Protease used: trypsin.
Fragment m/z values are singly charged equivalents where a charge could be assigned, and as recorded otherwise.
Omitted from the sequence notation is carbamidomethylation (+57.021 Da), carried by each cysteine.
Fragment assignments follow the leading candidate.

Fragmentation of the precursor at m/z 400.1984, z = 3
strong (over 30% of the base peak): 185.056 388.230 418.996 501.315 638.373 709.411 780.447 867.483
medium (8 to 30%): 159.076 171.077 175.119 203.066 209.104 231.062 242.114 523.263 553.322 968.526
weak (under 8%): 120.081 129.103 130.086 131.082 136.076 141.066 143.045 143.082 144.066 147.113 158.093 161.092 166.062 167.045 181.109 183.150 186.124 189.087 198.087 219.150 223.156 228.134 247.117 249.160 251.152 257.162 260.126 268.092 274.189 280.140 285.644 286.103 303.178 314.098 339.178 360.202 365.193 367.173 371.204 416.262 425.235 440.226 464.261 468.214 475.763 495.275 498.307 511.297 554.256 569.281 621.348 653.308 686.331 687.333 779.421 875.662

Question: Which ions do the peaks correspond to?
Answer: 175.119 y(1), 274.189 y(2), 388.230 y(3), 501.315 y(4), 638.373 y(5), 709.411 y(6), 780.447 y(7), 867.483 y(8), 968.526 y(9), 231.062 b(2), 158.093 y(1)-NH3, 257.162 y(2)-NH3, 371.204 y(3)-NH3, 621.348 y(5)-NH3, 425.235 y(8)-H2O++, 475.763 y(9)-H2O++, 314.098 b(3)-H2O, 203.066 a(2), 131.082 internal-SA-CO, 141.066 internal-SA-H2O, 143.082 internal-AA, 159.076 internal-SA, 161.092 internal-TS-CO, 171.077 internal-TS-H2O, 181.109 internal-AH-CO, 189.087 internal-TS, 209.104 internal-AH, 223.156 internal-HI-CO, 228.134 internal-IN, 242.114 internal-TSA-H2O, 251.152 internal-HI, 260.126 internal-TSA, 280.140 internal-AAH, 365.193 internal-HIN, 367.173 internal-SAAH, 464.261 internal-HINV

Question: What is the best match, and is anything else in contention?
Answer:
* DDTSAAHINVR | 99%

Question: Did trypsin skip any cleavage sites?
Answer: None were missed.

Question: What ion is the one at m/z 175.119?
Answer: m/z 175.119 is due to y(1), that is, the last residue (R), charge 1+.